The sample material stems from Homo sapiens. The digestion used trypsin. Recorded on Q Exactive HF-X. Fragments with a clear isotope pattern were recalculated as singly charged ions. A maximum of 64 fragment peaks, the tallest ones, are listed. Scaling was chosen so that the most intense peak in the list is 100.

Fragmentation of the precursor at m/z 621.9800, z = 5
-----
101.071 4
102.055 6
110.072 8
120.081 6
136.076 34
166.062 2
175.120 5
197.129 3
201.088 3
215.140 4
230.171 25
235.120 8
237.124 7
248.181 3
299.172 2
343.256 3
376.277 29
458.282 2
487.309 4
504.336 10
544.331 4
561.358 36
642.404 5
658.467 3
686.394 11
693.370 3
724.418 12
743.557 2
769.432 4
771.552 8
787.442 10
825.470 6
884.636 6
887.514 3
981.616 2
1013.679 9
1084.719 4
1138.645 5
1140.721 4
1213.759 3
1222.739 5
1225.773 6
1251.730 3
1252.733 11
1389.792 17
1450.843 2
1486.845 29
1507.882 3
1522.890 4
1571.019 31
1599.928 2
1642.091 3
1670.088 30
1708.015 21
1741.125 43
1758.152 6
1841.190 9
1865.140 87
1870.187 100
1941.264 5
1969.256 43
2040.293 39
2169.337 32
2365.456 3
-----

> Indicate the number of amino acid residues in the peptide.
A total of 20 residues.

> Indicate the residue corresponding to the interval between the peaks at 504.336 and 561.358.
The interval measures 57.022 and matches glycine (G), residue mass 57.021.

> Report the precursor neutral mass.
Take the m/z, subtract 1.00728, multiply what remains by 5, and you get 3104.864 Da.

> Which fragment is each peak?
{"y_1+": 376.277, "y_2+": 504.336, "y_3+": 561.358, "y_4+": 724.418, "y_5+": 825.470, "y_8+": 1138.645, "b_2+": 658.467, "b_3+": 771.552, "b_4+": 884.636, "b_5+": 1013.679, "b_6+": 1084.719, "b_7+": 1213.759, "b_8+": 1571.019, "b_9+": 1670.088, "b_10+": 1741.125, "y_2-NH3+": 487.309, "y_3-NH3+": 544.331, "y_19-NH3++": 1251.730, "b_16-NH3+": 2365.456, "a_3+": 743.557, "a_9+": 1642.091, "int VAQ": 299.172, "immonium Q": 101.071, "immonium E": 102.055, "immonium Y": 136.076, "cleaved tag": 230.171}

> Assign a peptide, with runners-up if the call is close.
[TMT6plex]-K[TMT6plex]ALIEAEK[TMT6plex]VAQVAEITYGQK[TMT6plex]
P(correct): 99%

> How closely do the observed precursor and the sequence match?
A theoretical m/z of 621.9797 puts the error at +0.5 ppm.

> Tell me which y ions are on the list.
y1, y2, y3, y4, y5 and y8.

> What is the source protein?
Erlin-2 (ERLIN2, O94905), residues 213 to 232.

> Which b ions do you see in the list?
b2, b3, b4, b5, b6, b7, b8, b9 and b10.